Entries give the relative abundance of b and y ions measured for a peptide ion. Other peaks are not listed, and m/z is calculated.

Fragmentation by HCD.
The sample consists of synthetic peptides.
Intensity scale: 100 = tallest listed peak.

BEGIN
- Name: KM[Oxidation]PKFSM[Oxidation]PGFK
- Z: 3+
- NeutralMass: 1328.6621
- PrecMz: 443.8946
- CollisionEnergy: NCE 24
|m/z|相対強度|帰属|
|:---|:---|:---|
|147.113|27|y1|
|276.138|18|b2|
|415.199|18|y7++|
|448.255|64|y4|
|518.751|18|b9++|
|527.773|100|y9++|
|592.286|27|b10++|
|601.291|91|y10++|
|682.323|18|y6|
|829.391|18|y7|
END

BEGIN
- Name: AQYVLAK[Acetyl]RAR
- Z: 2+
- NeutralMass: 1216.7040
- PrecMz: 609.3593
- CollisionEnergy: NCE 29
|m/z|相対強度|帰属|
|:---|:---|:---|
|175.119|40|y1|
|200.103|100|b2|
|246.156|12|y2|
|363.166|67|b3|
|378.746|7|y6++|
|428.280|9|y7++|
|462.235|23|b4|
|509.811|30|y8++|
|572.363|7|y4|
|573.841|16|y9++|
|575.319|7|b5|
|643.400|15|y5|
|646.356|3|b6|
|756.484|22|y6|
|816.461|3|b7|
|855.552|13|y7|
|972.562|10|b8|
|1018.616|19|y8|
|1043.600|22|b9|
END

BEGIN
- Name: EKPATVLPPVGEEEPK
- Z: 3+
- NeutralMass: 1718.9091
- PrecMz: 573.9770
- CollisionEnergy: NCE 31
|m/z|相対強度|帰属|
|:---|:---|:---|
|147.113|1|y1|
|244.166|15|y2|
|258.145|4|b2|
|355.198|3|b3|
|370.221|3|b7++|
|373.208|1|y3|
|418.747|2|b8++|
|442.722|13|y8++|
|491.248|100|y9++|
|502.251|2|y4|
|527.282|2|b5|
|626.351|15|b6|
|631.293|1|y5|
|688.315|15|y6|
|739.435|15|b7|
|787.383|8|y7|
|884.436|38|y8|
|981.489|37|y9|
END

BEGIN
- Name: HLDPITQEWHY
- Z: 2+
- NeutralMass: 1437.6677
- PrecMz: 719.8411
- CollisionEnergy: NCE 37
|m/z|相対強度|帰属|
|:---|:---|:---|
|182.081|5|y1|
|251.150|100|b2|
|288.661|2|b5++|
|319.140|83|y2|
|366.177|50|b3|
|463.230|7|b4|
|505.219|21|y3|
|537.256|6|y8++|
|576.314|14|b5|
|634.262|9|y4|
|677.362|4|b6|
|762.321|4|y5|
|805.420|6|b7|
|863.368|15|y6|
|934.463|24|b8|
|1073.505|24|y8|
|1120.542|6|b9|
|1188.532|7|y9|
|1301.616|2|y10|
END

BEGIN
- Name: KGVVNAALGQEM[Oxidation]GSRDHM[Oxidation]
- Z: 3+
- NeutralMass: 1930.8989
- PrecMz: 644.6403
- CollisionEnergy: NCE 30
|m/z|相対強度|帰属|
|:---|:---|:---|
|166.053|100|y1|
|186.124|17|b2|
|285.192|44|b3|
|303.112|33|y2|
|320.692|17|b7++|
|359.650|11|y6++|
|377.235|11|b8++|
|384.261|50|b4|
|405.745|11|b9++|
|418.139|11|y3|
|433.168|33|y7++|
|469.775|6|b10++|
|497.689|28|y8++|
|498.303|17|b5|
|534.296|17|b11++|
|561.719|6|y9++|
|569.341|44|b6|
|590.229|44|y10++|
|640.378|100|b7|
|646.772|28|y11++|
|661.272|11|y5|
|682.290|28|y12++|
|717.809|28|y13++|
|718.294|72|y6|
|753.462|61|b8|
|774.830|50|y14++|
|810.483|33|b9|
|815.404|44|b16++|
|824.364|33|y15++|
|865.329|28|y7|
|873.898|11|y16++|
|883.934|50|b17++|
|902.409|50|y17++|
|938.542|28|b10|
|994.372|22|y8|
|1067.584|17|b11|
|1179.452|11|y10|
END

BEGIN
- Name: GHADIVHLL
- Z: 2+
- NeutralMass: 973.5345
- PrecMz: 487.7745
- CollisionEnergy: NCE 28
|m/z|相対強度|帰属|
|:---|:---|:---|
|195.088|47|b2|
|245.186|12|y2|
|266.125|9|b3|
|365.685|100|b7++|
|381.152|6|b4|
|382.245|17|y3|
|422.227|24|b8++|
|459.264|8|y8++|
|481.313|4|y4|
|494.236|8|b5|
|593.304|32|b6|
|594.397|2|y5|
|709.424|6|y6|
|730.363|13|b7|
|780.461|19|y7|
END

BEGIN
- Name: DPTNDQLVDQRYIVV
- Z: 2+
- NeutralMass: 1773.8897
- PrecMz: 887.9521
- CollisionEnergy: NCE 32
|m/z|相対強度|帰属|
|:---|:---|:---|
|118.086|4|y1|
|213.087|31|b2|
|217.155|29|y2|
|314.135|44|b3|
|428.178|33|b4|
|543.205|42|b5|
|641.805|34|b11++|
|649.403|20|y5|
|671.263|28|b6|
|723.336|35|b12++|
|777.462|100|y6|
|779.878|11|b13++|
|784.347|25|b7|
|883.416|18|b8|
|892.489|80|y7|
|991.557|78|y8|
|998.443|6|b9|
|1104.641|56|y9|
|1232.700|33|y10|
|1282.602|9|b11|
|1347.727|36|y11|
|1445.666|10|b12|
|1461.770|31|y12|
|1558.750|9|b13|
|1562.817|10|y13|
END

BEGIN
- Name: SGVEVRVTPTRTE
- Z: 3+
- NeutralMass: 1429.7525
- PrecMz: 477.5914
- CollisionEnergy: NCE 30
|m/z|相対強度|帰属|
|:---|:---|:---|
|145.061|8|b2|
|148.060|7|y1|
|244.129|5|b3|
|302.158|5|y5++|
|314.674|2|b6++|
|373.172|1|b4|
|480.267|5|y8++|
|506.257|2|y4|
|529.801|35|y9++|
|594.323|100|y10++|
|603.310|26|y5|
|628.341|3|b6|
|643.857|43|y11++|
|672.367|46|y12++|
|704.357|3|y6|
|727.410|2|b7|
|803.426|2|y7|
|828.457|1|b8|
END